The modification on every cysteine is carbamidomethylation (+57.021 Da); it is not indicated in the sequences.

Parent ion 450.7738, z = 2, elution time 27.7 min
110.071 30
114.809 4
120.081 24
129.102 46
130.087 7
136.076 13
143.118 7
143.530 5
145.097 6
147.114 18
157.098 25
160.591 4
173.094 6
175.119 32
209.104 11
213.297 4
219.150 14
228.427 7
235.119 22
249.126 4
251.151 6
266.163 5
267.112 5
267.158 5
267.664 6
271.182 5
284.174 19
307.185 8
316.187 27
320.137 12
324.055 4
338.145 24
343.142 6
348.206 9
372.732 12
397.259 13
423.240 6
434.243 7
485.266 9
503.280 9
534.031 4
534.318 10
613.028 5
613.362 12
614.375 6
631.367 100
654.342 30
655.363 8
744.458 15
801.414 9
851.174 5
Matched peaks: y1 = 147.114; y2 = 284.174; y3 = 397.259; y4 = 534.318; y4(2+) = 267.664; y5 = 631.367; y5(2+) = 316.187; y6 = 744.458; y6(2+) = 372.732; b2 = 157.098; y1-NH3 = 130.087; y2-H2O = 266.163; a2 = 129.102; int. PH = 235.119; int. HI = 251.151; int. IPH = 348.206; int. PHIH = 485.266; Imm-H = 110.071
Top candidate: GVIPHIHK
Certainty: 95%
Error: -1.2 ppm | Explained intensity: 55% | Backbone bonds with an ion: 6 of 7 | Neutral mass: 899.533 Da | Order taken from the database: G1-V2

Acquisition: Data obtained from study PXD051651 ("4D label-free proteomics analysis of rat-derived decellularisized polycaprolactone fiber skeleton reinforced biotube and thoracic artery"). Sample organism: Rattus norvegicus. Sample conditions: material: decellularized polycaprolactone fiber reinforced biotube. Protein cleavage by trypsin. Data were collected with HCD fragmentation on Orbitrap Fusion.